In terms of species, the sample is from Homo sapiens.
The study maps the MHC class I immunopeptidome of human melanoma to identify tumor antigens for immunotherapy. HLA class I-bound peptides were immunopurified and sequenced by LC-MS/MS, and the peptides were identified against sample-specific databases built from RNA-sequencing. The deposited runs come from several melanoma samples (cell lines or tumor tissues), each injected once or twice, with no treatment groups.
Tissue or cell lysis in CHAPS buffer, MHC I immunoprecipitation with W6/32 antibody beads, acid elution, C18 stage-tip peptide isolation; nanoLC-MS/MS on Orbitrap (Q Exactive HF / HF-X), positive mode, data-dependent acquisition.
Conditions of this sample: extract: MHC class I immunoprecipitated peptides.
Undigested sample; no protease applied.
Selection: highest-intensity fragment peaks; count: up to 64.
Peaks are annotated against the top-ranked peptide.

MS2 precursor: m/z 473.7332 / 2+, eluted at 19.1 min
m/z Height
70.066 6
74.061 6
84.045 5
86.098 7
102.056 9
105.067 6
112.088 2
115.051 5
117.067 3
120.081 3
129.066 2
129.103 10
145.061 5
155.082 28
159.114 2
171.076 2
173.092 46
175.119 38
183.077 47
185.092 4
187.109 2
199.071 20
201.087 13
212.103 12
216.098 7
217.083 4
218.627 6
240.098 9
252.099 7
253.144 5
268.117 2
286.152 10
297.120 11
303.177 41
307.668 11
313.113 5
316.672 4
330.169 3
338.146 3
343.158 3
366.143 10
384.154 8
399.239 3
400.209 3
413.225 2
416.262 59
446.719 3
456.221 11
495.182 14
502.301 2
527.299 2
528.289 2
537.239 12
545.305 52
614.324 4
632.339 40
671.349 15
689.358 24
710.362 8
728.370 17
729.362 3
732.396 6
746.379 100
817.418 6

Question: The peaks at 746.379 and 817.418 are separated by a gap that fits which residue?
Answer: A gap of 71.039 fits alanine (A), residue mass 71.037.

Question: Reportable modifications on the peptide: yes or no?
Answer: No.

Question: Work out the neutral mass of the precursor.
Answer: Taking the proton mass 1.00728 off the m/z and then multiplying by 2 gives 945.452 Da.

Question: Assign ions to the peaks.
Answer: 84.045: immonium E-H2O | 86.098: immonium L/I | 102.056: a1 | 112.088: immonium R-NH3 | 115.051: internal-GG | 117.067: internal-GS-CO | 129.066: internal-AG | 145.061: internal-GS | 173.092: a2 | 175.119: y1 | 183.077: b2-H2O | 199.071: internal-SE-H2O | 201.087: b2 | 217.083: internal-SE | 240.098: b3-H2O | 286.152: y2-NH3 | 297.120: b4-H2O | 303.177: y2 | 307.668: y5-H2O 2+ | 316.672: y5 2+ | 330.169: internal-SEI | 384.154: b5-H2O | 399.239: y3-NH3 | 400.209: y8-H2O 2+ | 416.262: y3 | 527.299: y4-H2O | 545.305: y4 | 614.324: y5-H2O | 632.339: y5 | 671.349: y6-H2O | 689.358: y6 | 728.370: y7-H2O | 746.379: y7 | 817.418: y8

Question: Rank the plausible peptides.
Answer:
1. EAGGSEIQR (confidence 0.99)